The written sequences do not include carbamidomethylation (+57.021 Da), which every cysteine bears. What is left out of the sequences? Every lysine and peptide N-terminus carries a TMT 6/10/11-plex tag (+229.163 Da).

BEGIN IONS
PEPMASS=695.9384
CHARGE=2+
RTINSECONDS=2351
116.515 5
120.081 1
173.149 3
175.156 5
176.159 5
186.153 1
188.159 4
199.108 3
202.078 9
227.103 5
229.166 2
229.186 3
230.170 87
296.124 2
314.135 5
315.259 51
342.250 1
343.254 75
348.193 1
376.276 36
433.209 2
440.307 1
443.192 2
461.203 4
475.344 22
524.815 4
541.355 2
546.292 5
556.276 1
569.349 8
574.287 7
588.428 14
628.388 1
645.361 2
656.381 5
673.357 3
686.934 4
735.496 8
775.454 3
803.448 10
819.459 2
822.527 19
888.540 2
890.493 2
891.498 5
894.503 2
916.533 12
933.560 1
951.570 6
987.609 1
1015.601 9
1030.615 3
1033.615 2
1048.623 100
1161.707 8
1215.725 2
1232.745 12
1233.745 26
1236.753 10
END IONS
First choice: LPESFLVK (confident, 99%)
Molecular formula: C61[13C]8H113N11[15N]2O16 | Matched intensity: 81% | Cleavages seen: 7 of 7 | Protein: Trigger factor (EU348_05580, A0A411DK03) | Measured neutral mass: 1389.862 Da
Annotation:
- immonium F, 120.081
- PE-CO internal, 199.108
- PE internal, 227.103
- whole tag, 230.170
- PES-H2O internal, 296.124
- PES internal, 314.135
- a1, 315.259
- b1, 343.254
- SFL internal, 348.193
- y1, 376.276
- b2, 440.307
- PESF internal, 461.203
- y2, 475.344
- y7^2, 524.815
- a3, 541.355
- b3, 569.349
- PESFL internal, 574.287
- y3, 588.428
- a4, 628.388
- b4, 656.381
- PESFLV internal, 673.357
- p-H2O^2, 686.934
- y4, 735.496
- a5, 775.454
- b5, 803.448
- y5, 822.527
- a6, 888.540
- b6, 916.533
- y6-H2O, 933.560
- y6, 951.570
- a7, 987.609
- b7, 1015.601
- y7-H2O, 1030.615
- y7, 1048.623

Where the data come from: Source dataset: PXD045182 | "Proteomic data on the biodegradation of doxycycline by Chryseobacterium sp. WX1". The material is from Chryseobacterium sp. P567. The sample: strain: WX1; material: cells; time: 24 h; medium: doxycycline degradation medium. Digestion of the proteins employed trypsin. Note that the data were acquired on Orbitrap Exploris 480 with HCD fragmentation.